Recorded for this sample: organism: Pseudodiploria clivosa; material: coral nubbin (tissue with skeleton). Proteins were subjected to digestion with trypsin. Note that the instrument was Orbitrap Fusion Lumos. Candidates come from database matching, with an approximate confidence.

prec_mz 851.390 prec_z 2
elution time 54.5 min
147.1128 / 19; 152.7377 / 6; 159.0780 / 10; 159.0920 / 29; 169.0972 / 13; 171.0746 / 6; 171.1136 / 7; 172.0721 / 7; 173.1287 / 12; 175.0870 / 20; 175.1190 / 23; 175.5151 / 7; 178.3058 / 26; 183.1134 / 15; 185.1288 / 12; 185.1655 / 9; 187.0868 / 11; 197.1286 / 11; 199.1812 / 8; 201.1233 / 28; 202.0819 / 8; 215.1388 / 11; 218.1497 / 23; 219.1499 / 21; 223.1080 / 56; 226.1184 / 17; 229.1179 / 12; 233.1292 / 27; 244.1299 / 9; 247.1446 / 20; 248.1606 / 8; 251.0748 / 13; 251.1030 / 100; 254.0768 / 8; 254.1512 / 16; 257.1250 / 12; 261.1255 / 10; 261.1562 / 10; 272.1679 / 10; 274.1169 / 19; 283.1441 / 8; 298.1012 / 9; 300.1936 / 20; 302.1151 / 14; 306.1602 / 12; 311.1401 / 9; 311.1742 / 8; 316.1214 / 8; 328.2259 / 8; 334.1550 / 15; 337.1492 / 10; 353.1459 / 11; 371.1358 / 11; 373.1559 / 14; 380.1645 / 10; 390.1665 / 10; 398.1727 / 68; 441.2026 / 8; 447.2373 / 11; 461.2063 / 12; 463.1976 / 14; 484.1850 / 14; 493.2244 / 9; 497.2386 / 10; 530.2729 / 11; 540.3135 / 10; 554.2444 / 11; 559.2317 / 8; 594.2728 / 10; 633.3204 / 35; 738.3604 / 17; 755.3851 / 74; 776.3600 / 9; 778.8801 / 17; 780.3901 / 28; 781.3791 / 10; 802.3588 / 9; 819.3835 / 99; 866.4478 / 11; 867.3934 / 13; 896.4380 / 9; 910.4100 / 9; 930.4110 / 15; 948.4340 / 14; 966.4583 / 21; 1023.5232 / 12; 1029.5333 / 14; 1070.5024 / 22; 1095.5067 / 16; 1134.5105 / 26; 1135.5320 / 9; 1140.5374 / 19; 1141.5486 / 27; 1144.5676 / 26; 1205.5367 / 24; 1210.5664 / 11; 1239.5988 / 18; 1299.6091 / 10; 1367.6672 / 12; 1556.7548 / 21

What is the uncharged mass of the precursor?
That works out to 1700.765 Da: (m/z − 1.00728) × 2.

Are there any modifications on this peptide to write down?
Yes. The peptide carries the following: oxidation on M10.

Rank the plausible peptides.
SYFVAWEPQM(ox)WNK (0.99)

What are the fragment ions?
{"b2": 251.10, "y6": 819.38, "y6-CH4SO": 755.39, "b3": 398.17, "a2": 223.11, "Imm-W": 159.09, "y9-CH4SO": 1141.55, "y8": 1134.51, "y9": 1205.54, "y8-CH4SO": 1070.50, "y1": 147.11, "y7-H2O": 930.41, "PQM(ox) internal": 373.16, "y7": 948.43, "y3": 447.24, "y4-CH4SO": 530.27, "y2": 261.16, "b3-H2O": 380.16, "b4": 497.24, "y4": 594.27, "y2-NH3": 244.13, "y6-NH3": 802.36, "PQM(ox)W internal": 559.23}

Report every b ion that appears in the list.
b2, b3 and b4.

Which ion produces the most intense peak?
The ion b2 gives the peak at m/z 251.1030; it corresponds to the first 2 residues (SY), charge 1+.

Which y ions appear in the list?
y1, y2, y3, y4, y6, y7, y8 and y9.

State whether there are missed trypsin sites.
No site was missed.